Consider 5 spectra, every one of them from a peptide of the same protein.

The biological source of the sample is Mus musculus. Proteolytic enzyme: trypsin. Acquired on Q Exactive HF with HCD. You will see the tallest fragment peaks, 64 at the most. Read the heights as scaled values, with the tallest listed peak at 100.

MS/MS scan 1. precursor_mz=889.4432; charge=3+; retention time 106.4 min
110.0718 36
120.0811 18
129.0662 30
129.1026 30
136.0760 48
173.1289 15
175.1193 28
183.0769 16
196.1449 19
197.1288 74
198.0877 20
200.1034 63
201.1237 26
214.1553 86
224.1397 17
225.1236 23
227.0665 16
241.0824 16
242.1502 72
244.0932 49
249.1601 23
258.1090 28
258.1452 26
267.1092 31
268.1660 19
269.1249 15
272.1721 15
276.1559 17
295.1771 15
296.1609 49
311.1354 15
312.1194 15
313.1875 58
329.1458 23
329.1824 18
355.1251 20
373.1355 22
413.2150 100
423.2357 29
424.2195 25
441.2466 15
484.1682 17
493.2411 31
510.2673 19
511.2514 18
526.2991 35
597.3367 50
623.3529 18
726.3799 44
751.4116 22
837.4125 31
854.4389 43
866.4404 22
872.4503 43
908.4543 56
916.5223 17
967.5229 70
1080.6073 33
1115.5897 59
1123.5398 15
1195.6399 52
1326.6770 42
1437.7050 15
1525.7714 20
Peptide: QLAQSLQDQEAQMDILQEALHEK
How sure: firm
Not ruled out: none
Ions assigned: immonium H = 110.0718, y1-H2O = 129.1026, SL-CO internal = 173.1289, AQ internal = 200.1034, SL internal = 201.1237, a2 = 214.1553, b2-H2O = 224.1397, b2-NH3 = 225.1236, b2 = 242.1502, QD internal = 244.0932, QE internal = 258.1090, y2-H2O = 258.1452, HE internal = 267.1092, y2 = 276.1559, b3-H2O = 295.1771, b3-NH3 = 296.1609, QEA-H2O internal = 311.1354, b3 = 313.1875, QEA internal = 329.1458, QSL internal = 329.1824, DQE-H2O internal = 355.1251, DQE internal = 373.1355, y3 = 413.2150, b4-H2O = 423.2357, b4-NH3 = 424.2195, b4 = 441.2466, b5-H2O = 510.2673, b5-NH3 = 511.2514, y4 = 526.2991, y5 = 597.3367, b6-H2O = 623.3529, y6 = 726.3799, b7-H2O = 751.4116, y7-NH3 = 837.4125, y7 = 854.4389, b8-H2O = 866.4404, y8 = 967.5229, y9 = 1080.6073, b10-H2O = 1123.5398, y10 = 1195.6399, y11 = 1326.6770, y12-NH3 = 1437.7050, y13 = 1525.7714

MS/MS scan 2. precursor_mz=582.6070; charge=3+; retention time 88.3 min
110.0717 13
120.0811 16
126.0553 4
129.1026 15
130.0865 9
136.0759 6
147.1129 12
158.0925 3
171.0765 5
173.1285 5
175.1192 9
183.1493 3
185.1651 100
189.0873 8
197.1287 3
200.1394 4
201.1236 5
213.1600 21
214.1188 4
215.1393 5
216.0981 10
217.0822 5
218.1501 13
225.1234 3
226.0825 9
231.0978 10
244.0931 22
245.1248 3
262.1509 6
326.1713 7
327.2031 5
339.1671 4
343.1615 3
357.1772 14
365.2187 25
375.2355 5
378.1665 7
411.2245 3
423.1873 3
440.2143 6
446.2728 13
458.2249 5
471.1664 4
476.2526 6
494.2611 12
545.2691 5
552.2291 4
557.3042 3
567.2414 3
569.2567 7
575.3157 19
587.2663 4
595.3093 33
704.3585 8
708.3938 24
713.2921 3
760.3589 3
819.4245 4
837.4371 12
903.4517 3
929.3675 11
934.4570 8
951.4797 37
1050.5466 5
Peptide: SELEHSMDLEEALSR
How sure: firm
Not ruled out: none
Ions assigned: immonium H = 110.0717, y1-NH3 = 158.0925, y1 = 175.1192, a2 = 189.0873, b2 = 217.0822, y2-NH3 = 245.1248, y2 = 262.1509, y3 = 375.2355, y4 = 446.2728, y8-NH3^2 = 458.2249, y5-H2O = 557.3042, y5 = 575.3157, y6 = 704.3585, b8 = 929.3675

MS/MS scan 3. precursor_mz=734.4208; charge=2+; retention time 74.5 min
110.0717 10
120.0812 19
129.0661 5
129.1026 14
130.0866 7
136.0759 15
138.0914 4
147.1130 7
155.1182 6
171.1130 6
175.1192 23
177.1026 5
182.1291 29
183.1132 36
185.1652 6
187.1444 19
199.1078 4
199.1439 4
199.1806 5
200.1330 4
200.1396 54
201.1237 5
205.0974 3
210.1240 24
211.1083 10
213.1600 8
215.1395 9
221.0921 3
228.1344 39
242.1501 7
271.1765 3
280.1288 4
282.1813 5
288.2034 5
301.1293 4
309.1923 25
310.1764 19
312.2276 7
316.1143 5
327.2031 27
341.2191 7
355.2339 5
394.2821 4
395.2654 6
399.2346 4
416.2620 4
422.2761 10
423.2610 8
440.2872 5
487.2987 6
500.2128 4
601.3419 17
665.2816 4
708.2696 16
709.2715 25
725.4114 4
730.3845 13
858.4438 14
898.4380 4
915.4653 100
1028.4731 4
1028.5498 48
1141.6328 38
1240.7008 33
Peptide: QVVLLGQENAQLR
How sure: firm
Not ruled out: none
Ions assigned: LG internal = 171.1130, y1 = 175.1192, VL-CO internal = 185.1652, VV internal = 199.1439, a2 = 200.1396, b2-H2O = 210.1240, b2-NH3 = 211.1083, VL internal = 213.1600, b2 = 228.1344, QL internal = 242.1501, y2-NH3 = 271.1765, y2 = 288.2034, b3-H2O = 309.1923, b3-NH3 = 310.1764, VVL internal = 312.2276, b3 = 327.2031, y3-NH3 = 399.2346, y3 = 416.2620, b4-H2O = 422.2761, b4-NH3 = 423.2610, b4 = 440.2872, y4 = 487.2987, y5 = 601.3419, p-H2O^2 = 725.4114, y6 = 730.3845, y7 = 858.4438, y8-NH3 = 898.4380, y8 = 915.4653, y9 = 1028.5498, y10 = 1141.6328, y11 = 1240.7008

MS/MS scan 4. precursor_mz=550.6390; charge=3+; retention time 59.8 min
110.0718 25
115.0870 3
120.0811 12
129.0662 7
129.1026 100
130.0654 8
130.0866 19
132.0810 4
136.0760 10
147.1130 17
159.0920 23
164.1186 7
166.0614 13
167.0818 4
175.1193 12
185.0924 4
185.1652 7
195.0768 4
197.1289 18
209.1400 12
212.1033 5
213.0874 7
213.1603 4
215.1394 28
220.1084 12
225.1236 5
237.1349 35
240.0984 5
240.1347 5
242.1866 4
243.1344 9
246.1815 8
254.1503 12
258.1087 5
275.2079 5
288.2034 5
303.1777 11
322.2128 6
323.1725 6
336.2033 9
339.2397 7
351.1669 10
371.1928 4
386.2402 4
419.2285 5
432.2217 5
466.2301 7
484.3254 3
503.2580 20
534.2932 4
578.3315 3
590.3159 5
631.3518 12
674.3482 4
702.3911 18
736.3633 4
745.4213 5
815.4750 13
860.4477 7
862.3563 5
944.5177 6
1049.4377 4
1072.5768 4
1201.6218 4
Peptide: VHVLEQELAKAEGAR
How sure: firm
Not ruled out: none
Ions assigned: immonium H = 110.0718, y1 = 175.1193, a2 = 209.1400, b2 = 237.1349, AEG-H2O internal = 240.0984, AEG internal = 258.1087, y3 = 303.1777, b3 = 336.2033, LEQ internal = 371.1928, y4 = 432.2217, y5 = 503.2580, b5 = 578.3315, y6 = 631.3518, y7 = 702.3911, y8 = 815.4750, y9 = 944.5177, y10 = 1072.5768, y11 = 1201.6218

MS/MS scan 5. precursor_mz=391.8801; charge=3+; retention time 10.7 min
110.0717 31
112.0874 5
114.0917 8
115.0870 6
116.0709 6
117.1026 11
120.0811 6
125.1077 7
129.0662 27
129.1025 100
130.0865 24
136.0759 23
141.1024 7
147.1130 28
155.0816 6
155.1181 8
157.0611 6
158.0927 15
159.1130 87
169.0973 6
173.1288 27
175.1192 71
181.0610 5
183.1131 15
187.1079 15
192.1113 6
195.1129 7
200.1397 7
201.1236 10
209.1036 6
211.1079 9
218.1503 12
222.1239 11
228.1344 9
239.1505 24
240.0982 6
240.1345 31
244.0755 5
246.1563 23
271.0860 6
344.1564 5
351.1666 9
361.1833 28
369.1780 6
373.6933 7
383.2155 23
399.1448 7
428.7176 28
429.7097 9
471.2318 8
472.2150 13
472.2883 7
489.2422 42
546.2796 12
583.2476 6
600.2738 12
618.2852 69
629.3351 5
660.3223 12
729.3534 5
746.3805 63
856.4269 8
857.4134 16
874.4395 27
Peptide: LSVQKEQGER
How sure: firm
Not ruled out: none
Ions assigned: immonium R-NH3 = 112.0874, y1-NH3 = 158.0927, SV-CO internal = 159.1130, SV-H2O internal = 169.0973, a2 = 173.1288, y1 = 175.1192, b2-H2O = 183.1131, SV internal = 187.1079, VQ-CO internal = 200.1397, b2 = 201.1236, VQ internal = 228.1344, y3-NH3 = 344.1564, y3 = 361.1833, y6^2 = 373.6933, y7-H2O^2 = 428.7176, y4-H2O = 471.2318, y4-NH3 = 472.2150, y4 = 489.2422, y5-H2O = 600.2738, y5 = 618.2852, y6-NH3 = 729.3534, y6 = 746.3805, y7-H2O = 856.4269, y7-NH3 = 857.4134, y7 = 874.4395

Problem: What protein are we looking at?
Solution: Ciliary rootlet coiled-coil protein 2 (Crocc2, F6XLV1).